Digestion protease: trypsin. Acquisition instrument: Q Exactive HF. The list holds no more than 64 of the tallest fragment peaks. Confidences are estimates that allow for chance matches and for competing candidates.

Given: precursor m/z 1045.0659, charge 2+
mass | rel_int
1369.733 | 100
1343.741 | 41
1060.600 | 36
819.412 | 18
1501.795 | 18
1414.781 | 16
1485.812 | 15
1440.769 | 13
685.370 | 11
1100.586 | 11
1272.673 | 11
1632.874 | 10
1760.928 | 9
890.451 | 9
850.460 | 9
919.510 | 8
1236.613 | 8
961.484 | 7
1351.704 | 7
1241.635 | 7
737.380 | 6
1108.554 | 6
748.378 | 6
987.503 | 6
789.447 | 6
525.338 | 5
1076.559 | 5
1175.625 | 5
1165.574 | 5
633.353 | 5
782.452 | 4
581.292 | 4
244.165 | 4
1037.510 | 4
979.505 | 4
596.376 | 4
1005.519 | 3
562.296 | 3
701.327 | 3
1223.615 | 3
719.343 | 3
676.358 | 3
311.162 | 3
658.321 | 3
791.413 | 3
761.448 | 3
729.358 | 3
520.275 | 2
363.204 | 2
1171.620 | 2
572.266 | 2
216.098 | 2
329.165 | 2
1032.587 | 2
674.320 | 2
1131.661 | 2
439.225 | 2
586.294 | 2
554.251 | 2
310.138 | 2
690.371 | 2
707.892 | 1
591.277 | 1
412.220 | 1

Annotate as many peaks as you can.
244.165 -> y2, 525.338 -> y5, 596.376 -> y6, 782.452 -> y7, 919.510 -> y8, 1032.587 -> y9, 1131.661 -> y10, 1343.741 -> y12, 1414.781 -> y13, 707.892 -> y13++, 1485.812 -> y14, 1632.874 -> y15, 1760.928 -> y17, 216.098 -> b2, 439.225 -> b5-H2O, 586.294 -> b6-H2O, 658.321 -> b7-NH3, 729.358 -> b8-NH3, 562.296 -> internal-PDVIH, 748.378 -> internal-PDVIHW

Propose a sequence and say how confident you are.
NTIGAFAAPDVIHWAPALPK
Assignment confidence: firm, 99%
Other contenders: none found
Likely interfering peptide: FSGVEQAPPDPILGVSEAFK, 2+, precursor 1044.53. Ions: 581.292 -> y5, 737.380 -> y7, 850.460 -> y8, 1060.600 -> y10, 1175.625 -> y11, 1272.673 -> y12, 1369.733 -> y13, 1440.769 -> y14